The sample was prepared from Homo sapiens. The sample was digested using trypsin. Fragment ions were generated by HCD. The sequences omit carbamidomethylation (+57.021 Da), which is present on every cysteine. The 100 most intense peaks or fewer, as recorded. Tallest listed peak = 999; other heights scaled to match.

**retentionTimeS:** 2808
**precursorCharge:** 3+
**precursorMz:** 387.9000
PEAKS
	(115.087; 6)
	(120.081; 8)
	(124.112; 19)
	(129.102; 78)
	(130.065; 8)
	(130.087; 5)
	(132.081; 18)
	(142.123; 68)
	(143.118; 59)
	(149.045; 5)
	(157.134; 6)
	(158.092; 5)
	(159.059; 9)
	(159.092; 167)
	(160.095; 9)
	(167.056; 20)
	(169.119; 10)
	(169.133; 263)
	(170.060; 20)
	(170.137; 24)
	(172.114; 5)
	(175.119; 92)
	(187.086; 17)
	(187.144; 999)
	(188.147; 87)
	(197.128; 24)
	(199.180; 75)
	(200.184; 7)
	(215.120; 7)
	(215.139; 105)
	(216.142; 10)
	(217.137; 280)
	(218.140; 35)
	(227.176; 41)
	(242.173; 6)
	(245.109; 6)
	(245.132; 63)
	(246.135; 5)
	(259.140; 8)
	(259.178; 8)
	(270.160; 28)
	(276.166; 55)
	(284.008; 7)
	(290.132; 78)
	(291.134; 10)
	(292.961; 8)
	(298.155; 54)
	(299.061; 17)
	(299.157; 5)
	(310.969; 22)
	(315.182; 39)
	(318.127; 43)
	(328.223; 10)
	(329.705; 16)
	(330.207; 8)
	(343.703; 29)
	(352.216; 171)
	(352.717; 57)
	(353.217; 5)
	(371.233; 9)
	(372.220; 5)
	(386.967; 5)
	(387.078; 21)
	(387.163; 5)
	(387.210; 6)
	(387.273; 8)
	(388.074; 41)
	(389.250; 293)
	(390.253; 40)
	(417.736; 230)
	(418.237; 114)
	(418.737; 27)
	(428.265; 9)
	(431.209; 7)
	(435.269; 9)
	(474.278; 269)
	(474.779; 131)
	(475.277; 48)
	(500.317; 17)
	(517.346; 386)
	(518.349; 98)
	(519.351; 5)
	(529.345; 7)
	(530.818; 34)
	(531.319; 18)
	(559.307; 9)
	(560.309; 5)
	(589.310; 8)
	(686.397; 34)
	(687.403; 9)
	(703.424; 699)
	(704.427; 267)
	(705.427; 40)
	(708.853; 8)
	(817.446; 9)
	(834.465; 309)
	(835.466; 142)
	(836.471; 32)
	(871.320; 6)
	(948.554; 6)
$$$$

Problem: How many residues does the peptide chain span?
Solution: A total of 9 residues.

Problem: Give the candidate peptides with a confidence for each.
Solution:
  TIIMWKLTR	99%

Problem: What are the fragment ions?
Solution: 187.144 = a2, 703.424 = y5, 517.346 = y4, 834.465 = y6, 217.137 = int(IM-CO), 474.278 = y7^2+, 704.427 = y5 13C, 417.736 = y6^2+, 352.216 = y5^2+, 159.092 = W immonium, 835.466 = y6 13C, 474.779 = y7^2+ 13C, 418.237 = y6^2+ 13C, 215.139 = b2, 518.349 = y4 13C, 175.119 = y1, 188.147 = a2 13C, 290.132 = int(MW-CO), 199.180 = int(II-CO), 245.132 = int(IM), 352.717 = y5^2+ 13C, 276.166 = y2, 475.277 = y7^2+ 13C2, 318.127 = int(MW), 227.176 = int(II), 705.427 = y5 13C2, 315.182 = int(WK), 218.140 = int(IM-CO) 13C, 686.397 = y5-NH3, 530.818 = y8^2+, 836.471 = y6 13C2, 343.703 = y5-NH3^2+, 418.737 = y6^2+ 13C2, 197.128 = b2-H2O, 531.319 = y8^2+ 13C, 500.317 = y4-NH3, 328.223 = b3, 291.134 = int(MW-CO) 13C, 216.142 = b2 13C, 559.307 = int(IMWK), 428.265 = int(WKL), 817.446 = y6-NH3, 687.403 = y5-NH3 13C, 160.095 = W immonium 13C, 259.140 = y2-NH3, 259.178 = y4^2+, 200.184 = int(II-CO) 13C, 431.209 = int(IMW), 372.220 = y3-NH3, 353.217 = y5^2+ 13C2, 519.351 = y4 13C2, 560.309 = int(IMWK) 13C, 158.092 = y1-NH3, 246.135 = int(IM) 13C

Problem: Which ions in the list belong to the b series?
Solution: b2 and b3.

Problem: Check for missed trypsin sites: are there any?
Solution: Missed after K6; count 1.

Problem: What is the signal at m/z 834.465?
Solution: The signal at m/z 834.465 corresponds to y6, namely the last 6 residues (MWKLTR), charge 1+.